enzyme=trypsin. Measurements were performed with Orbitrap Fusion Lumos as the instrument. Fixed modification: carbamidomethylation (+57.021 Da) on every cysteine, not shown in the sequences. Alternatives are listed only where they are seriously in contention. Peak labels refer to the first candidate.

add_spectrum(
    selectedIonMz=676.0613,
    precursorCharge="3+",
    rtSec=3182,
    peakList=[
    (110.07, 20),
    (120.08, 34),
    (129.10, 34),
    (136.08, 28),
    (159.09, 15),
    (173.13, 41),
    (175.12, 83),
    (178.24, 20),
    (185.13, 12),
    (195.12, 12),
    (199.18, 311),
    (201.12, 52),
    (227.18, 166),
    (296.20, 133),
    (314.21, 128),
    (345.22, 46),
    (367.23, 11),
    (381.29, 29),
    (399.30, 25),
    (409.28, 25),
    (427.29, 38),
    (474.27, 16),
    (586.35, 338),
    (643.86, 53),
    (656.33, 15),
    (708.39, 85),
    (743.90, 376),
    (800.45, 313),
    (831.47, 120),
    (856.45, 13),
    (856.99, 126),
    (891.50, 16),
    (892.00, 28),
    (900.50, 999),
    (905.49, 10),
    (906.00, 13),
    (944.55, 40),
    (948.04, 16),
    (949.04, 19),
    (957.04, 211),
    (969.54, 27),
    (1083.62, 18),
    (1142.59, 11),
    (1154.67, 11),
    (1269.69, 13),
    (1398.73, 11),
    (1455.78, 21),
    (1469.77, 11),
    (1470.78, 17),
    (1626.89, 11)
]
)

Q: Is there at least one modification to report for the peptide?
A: Nope.

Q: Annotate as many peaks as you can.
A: 120.08 is F immonium | 173.13 is internal LS-CO | 175.12 is y(1) | 185.13 is internal IA | 199.18 is a(2) | 201.12 is internal LS | 227.18 is b(2) | 296.20 is b(3)-H2O | 314.21 is b(3) | 345.22 is y(3) | 399.30 is a(4) | 409.28 is b(4)-H2O | 427.29 is b(4) | 474.27 is y(4) | 586.35 is y(10)++ | 643.86 is y(11)++ | 708.39 is y(12)++ | 743.90 is y(13)++ | 800.45 is y(14)++ | 831.47 is y(7) | 856.99 is y(15)++ | 891.50 is y(16)-H2O++ | 892.00 is y(16)-NH3++ | 900.50 is y(16)++ | 944.55 is y(8) | 948.04 is y(17)-H2O++ | 957.04 is y(17)++ | 1083.62 is y(9)-NH3 | 1154.67 is y(10)-NH3 | 1269.69 is y(11)-NH3 | 1398.73 is y(12)-NH3 | 1469.77 is y(13)-NH3 | 1470.78 is y(13)-NH3 isotope

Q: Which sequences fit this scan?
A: {"ILSLIAEDARIPFLEVAR": "secure, 99%"}

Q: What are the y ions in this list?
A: y1, y3, y4, y7, y8, y10, y11, y12, y13, y14, y15, y16 and y17.